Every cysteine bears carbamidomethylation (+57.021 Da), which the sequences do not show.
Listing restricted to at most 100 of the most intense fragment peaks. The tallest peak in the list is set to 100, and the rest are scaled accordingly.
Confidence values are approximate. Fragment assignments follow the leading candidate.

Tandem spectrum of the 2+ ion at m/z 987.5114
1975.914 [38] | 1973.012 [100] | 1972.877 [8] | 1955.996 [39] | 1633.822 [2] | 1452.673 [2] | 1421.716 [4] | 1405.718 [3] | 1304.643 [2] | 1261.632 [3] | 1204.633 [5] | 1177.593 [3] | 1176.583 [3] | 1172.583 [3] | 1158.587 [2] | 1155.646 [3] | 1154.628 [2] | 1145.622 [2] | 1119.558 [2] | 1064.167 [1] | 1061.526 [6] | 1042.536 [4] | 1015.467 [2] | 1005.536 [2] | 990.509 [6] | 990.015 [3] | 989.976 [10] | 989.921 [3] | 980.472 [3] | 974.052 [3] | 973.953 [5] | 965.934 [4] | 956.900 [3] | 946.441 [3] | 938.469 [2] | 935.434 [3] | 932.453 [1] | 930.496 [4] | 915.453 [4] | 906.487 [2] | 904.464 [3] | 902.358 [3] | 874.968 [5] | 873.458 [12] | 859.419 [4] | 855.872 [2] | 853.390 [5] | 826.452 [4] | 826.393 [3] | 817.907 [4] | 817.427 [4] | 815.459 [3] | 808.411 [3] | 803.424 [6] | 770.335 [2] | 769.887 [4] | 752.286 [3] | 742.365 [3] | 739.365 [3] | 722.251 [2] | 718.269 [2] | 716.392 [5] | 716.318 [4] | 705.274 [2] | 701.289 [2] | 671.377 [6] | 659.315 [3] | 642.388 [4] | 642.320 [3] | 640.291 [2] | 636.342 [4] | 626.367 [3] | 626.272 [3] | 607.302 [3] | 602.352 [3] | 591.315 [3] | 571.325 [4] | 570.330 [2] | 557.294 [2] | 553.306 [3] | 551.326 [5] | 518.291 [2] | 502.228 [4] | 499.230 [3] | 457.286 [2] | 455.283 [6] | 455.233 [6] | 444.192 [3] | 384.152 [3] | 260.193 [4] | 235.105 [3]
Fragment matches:
260.193 → y2
455.283 → b4
551.326 → b5-H2O
602.352 → y5
716.392 → y6
803.424 → y7
808.411 → y15-NH3++
873.458 → y16++
904.464 → y8
1005.536 → y9
1119.558 → y10
1158.587 → y11-H2O
1176.583 → y11
1177.593 → y11 isotope
1304.643 → y12
1405.718 → y13
Peptide call: DLILNTQGNTTSNNEVLK
Conf.: 0.90
Chemical formula: C82H140N24O32
Monoisotopic mass: 1973.0065 Da
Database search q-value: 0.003
Precursor neutral mass: 1973.008 Da
Cleavage: one end was not made by the enzyme

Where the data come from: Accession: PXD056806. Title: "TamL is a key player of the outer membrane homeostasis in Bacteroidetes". In terms of species, the sample is from Flavobacterium johnsoniae. Proteins were cut into peptides with trypsin. MS instrument: timsTOF Pro.